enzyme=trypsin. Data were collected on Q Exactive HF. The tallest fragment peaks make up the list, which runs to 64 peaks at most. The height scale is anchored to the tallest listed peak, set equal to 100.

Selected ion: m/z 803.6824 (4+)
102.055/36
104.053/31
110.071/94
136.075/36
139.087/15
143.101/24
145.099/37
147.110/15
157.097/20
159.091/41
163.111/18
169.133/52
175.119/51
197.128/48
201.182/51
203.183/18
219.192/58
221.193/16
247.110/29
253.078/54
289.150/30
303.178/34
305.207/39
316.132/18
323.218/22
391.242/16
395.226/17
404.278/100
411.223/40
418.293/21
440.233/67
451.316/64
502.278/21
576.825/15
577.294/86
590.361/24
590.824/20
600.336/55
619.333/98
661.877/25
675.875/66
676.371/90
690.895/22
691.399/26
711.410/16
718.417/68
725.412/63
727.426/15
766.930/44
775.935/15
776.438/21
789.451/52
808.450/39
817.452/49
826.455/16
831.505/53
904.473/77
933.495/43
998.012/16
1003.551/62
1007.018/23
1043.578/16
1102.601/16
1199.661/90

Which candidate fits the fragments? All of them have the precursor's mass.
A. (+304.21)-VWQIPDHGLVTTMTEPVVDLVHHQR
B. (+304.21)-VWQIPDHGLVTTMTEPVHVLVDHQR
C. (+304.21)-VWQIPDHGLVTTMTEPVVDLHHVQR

A

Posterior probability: 0.99
Matched peaks: {"102.055": "imm(E)", "104.053": "imm(M)", "110.071": "imm(H)", "159.091": "imm(W)", "169.133": "internal-PV-CO", "175.119": "y1", "197.128": "internal-PV", "289.150": "y4^2+", "303.178": "y2", "395.226": "y6^2+", "404.278": "b1", "411.223": "internal-PVVD", "440.233": "y3", "502.278": "y8^2+", "577.294": "y4", "590.361": "b2", "590.824": "b7^2+", "600.336": "y10^2+", "619.333": "b8^2+", "675.875": "b9^2+", "676.371": "y5", "718.417": "b3", "725.412": "b10^2+", "766.930": "b11-H2O^2+", "775.935": "b11^2+", "776.438": "b11^2+ isotope", "789.451": "y6", "817.452": "b12-H2O^2+", "826.455": "b12^2+", "831.505": "b4", "904.473": "y7", "933.495": "b14-H2O^2+", "998.012": "b15-H2O^2+", "1003.551": "y8", "1007.018": "b15^2+", "1043.578": "b6", "1102.601": "y9", "1199.661": "y10"}